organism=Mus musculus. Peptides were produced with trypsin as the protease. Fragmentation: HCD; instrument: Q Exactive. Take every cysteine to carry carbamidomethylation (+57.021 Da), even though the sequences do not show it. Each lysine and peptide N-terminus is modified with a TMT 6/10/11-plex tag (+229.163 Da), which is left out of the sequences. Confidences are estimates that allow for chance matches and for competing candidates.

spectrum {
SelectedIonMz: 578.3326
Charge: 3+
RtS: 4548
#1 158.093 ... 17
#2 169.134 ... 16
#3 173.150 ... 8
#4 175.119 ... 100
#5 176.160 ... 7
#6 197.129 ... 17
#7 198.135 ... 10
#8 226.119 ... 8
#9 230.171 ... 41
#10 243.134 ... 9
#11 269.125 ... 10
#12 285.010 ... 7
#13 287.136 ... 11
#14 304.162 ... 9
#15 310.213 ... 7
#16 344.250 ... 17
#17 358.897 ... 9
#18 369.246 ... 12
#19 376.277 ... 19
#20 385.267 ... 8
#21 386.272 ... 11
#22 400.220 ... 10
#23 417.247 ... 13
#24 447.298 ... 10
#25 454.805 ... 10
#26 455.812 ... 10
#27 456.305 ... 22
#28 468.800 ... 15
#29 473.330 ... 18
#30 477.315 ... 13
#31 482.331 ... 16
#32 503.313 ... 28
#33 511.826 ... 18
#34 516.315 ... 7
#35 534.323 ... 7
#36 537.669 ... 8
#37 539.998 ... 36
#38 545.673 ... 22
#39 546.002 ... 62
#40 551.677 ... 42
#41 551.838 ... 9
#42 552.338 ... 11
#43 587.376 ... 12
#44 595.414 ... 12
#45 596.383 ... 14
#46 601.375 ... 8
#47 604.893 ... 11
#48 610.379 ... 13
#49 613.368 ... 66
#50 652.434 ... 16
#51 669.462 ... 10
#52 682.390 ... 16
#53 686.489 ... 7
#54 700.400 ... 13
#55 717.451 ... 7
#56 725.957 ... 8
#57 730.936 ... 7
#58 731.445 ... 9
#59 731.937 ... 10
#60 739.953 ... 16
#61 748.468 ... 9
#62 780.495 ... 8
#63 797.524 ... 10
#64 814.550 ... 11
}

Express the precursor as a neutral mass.
From (m/z − 1.00728) × 3 we get 1731.976 Da.

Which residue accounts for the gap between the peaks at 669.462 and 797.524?
Here the gap is 128.062, a match for glutamine (Q) with its residue mass of 128.059.

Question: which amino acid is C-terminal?
That is arginine (R).

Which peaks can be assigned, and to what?
y_1 175.119, y_5 613.368, intact tag 230.171, prec-H3PO4^3 545.673, b_7-H3PO4^2 511.826, y_1-NH3 158.093, b_2-NH3 482.331, y_6-H3PO4 682.390, b_4-NH3 652.434, b_6-NH3^2 468.800, y_3 417.247, b_6^2 477.315, b_3-NH3 595.414, y_2-NH3 287.136, b_1 386.272, y_3-NH3 400.220, b_4 669.462, b_5 797.524, y_2 304.162, b_5-NH3 780.495, int PVL 310.213, y_4 516.315

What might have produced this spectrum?
1. RLLGQRS(ph)PVLER (very strong)

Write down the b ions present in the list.
b1, b4, b5 and b6.

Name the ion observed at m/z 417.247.
You are looking at y_3 at m/z 417.247, which corresponds to the last 3 residues (LER), charge 1+.